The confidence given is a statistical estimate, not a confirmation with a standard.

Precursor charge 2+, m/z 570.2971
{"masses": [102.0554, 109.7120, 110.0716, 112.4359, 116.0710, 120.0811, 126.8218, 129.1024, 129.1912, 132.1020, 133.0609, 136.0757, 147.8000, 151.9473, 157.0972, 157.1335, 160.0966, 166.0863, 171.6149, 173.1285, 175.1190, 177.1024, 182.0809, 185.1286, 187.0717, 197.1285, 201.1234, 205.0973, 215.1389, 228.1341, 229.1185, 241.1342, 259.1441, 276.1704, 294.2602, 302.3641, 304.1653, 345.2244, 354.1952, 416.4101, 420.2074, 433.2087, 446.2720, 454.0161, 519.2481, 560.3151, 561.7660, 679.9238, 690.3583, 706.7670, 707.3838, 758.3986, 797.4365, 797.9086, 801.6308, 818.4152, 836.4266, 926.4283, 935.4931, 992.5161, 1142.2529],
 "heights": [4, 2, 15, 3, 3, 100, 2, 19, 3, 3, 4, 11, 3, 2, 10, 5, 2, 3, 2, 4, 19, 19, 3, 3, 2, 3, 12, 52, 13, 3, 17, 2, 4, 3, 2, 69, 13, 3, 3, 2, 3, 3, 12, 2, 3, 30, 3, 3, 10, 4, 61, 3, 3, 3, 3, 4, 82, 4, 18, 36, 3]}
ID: FGVEFNTAVR 0.99
Elemental formula: C52H78N14O15
Monoisotopic mass: 1138.5771 Da
Precursor mass error: +2.2 ppm
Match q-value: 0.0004
Order not fixed by the main ion series: A8-V9
Marked peaks:
175.1190  y1
345.2244  y3
446.2720  y4
560.3151  y5
707.3838  y6
354.1952  y6^2+
836.4266  y7
935.4931  y8
992.5161  y9
205.0973  b2
304.1653  b3
433.2087  b4
690.3583  y6-17
818.4152  y7-18
177.1024  a2
276.1704  a3
129.1024  int GV-28
157.0972  int GV
201.1234  int VE-28
229.1185  int VE
102.0554  imm E
120.0811  imm F

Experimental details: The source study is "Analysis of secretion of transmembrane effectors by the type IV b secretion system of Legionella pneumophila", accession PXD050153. Derived from Legionella pneumophila. Peptides were produced with trypsin as the protease. The spectra come from Q Exactive, and fragmentation was by HCD.